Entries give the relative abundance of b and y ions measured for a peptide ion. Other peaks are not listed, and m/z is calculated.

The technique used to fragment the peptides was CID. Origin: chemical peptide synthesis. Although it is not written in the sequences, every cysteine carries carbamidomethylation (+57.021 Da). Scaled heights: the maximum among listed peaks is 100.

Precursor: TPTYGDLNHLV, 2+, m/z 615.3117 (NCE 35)
199.108 7 b2
231.170 3 y2
298.182 2 y5 2+
300.155 4 b3
355.695 6 y6 2+
368.229 4 y3
384.206 1 y7 2+
463.219 7 b4
465.738 2 y8 2+
482.272 7 y4
500.230 100 b9 2+
516.261 17 y9 2+
520.240 3 b5
556.772 83 b10 2+
564.788 30 y10 2+
595.356 9 y5
635.267 7 b6
710.383 6 y6
748.351 1 b7
767.405 46 y7
862.394 7 b8
930.468 17 y8
999.453 14 b9
1031.516 15 y9

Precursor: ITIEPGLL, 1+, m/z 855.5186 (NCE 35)
399.260 100 y4
457.266 4 b4
528.303 7 y5
554.318 2 b5
611.340 6 b6
641.387 4 y6
724.424 50 b7

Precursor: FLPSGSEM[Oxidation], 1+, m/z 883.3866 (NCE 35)
439.149 2 y4
589.298 4 b6
623.234 100 y6
718.341 13 b7
736.318 1 y7